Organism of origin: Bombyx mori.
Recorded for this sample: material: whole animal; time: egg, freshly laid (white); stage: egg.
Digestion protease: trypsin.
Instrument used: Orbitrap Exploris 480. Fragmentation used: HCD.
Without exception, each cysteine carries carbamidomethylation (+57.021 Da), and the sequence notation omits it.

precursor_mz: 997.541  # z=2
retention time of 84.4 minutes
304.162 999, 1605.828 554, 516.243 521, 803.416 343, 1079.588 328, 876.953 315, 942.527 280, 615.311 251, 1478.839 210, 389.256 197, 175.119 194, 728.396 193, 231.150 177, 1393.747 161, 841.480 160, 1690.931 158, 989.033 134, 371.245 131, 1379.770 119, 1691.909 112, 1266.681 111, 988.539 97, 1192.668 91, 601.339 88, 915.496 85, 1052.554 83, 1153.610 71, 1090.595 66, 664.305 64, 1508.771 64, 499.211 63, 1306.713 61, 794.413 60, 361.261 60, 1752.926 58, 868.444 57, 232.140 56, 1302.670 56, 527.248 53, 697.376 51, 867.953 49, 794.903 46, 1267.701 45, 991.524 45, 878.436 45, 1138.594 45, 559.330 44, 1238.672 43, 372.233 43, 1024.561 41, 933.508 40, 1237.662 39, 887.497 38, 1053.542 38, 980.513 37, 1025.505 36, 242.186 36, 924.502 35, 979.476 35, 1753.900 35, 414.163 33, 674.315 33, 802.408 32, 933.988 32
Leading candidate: KLFPDSNLHTIIVPDER
Confidence: almost certain
Chemical formula: C90H144N24O27
Theoretical neutral mass: 1993.0633 Da
Explained intensity: 85%
Observed mass: 1993.067 Da
Identified fragments: {"y1": 175.12, "y2": 304.16, "y4": 516.24, "y5": 615.31, "y6": 728.40, "y7": 841.48, "y8": 942.53, "y9": 1079.59, "y10": 1192.67, "y11": 1306.71, "y12": 1393.75, "y12^2": 697.38, "y13": 1508.77, "y14": 1605.83, "y14^2": 803.42, "y15^2": 876.95, "b2": 242.19, "b3": 389.26, "b5": 601.34, "b7": 802.41, "b8": 915.50, "b9": 1052.55, "b10": 1153.61, "b11": 1266.68, "b12": 1379.77, "b13": 1478.84, "b15": 1690.93, "y4-17": 499.21, "y14-18^2": 794.41, "y14-17^2": 794.90, "y15-18^2": 867.95, "y15-17^2": 868.44, "b3-18": 371.25, "b3-17": 372.23, "a3": 361.26, "a8": 887.50, "a9": 1024.56, "prec-18^2": 988.54, "prec-17^2": 989.03, "PDSN internal": 414.16, "PDSNL internal": 527.25, "PDSNLH internal": 664.31}